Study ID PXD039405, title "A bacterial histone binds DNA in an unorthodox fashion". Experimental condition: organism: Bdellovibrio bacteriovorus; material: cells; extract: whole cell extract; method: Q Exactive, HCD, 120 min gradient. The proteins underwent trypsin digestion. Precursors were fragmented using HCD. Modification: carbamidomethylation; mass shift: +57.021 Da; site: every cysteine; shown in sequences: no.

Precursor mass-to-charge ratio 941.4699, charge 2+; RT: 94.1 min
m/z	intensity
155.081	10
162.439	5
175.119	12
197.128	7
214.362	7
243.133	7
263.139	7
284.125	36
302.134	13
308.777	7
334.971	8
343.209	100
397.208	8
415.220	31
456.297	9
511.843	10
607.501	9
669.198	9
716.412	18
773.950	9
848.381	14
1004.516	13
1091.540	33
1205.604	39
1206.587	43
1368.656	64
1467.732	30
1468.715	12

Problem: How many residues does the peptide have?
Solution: The peptide has 17 residues.

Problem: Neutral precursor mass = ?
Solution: It is 1880.925 Da, since (m/z − 1.00728) × 2 gives that value.

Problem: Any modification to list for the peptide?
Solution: Nope.

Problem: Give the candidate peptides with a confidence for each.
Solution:
1) ATEIVYNSSSNPYIPAR | 99%

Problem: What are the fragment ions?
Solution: 155.081 (b2-H2O) | 175.119 (y1) | 243.133 (internal EI) | 263.139 (internal VY) | 284.125 (b3-H2O) | 302.134 (b3) | 343.209 (y3) | 397.208 (b4-H2O) | 415.220 (b4) | 456.297 (y4) | 716.412 (y6) | 1004.516 (y9) | 1091.540 (y10) | 1205.604 (y11) | 1368.656 (y12) | 1467.732 (y13)

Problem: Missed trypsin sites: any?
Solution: No site was missed.

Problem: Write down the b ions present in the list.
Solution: b3 and b4.

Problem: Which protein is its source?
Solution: Uncharacterized protein (B9G79_09575, A0A1Z3N8P0, Bdellovibrio bacteriovorus), residues 41 to 57.

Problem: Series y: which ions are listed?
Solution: y1, y3, y4, y6, y9, y10, y11, y12 and y13.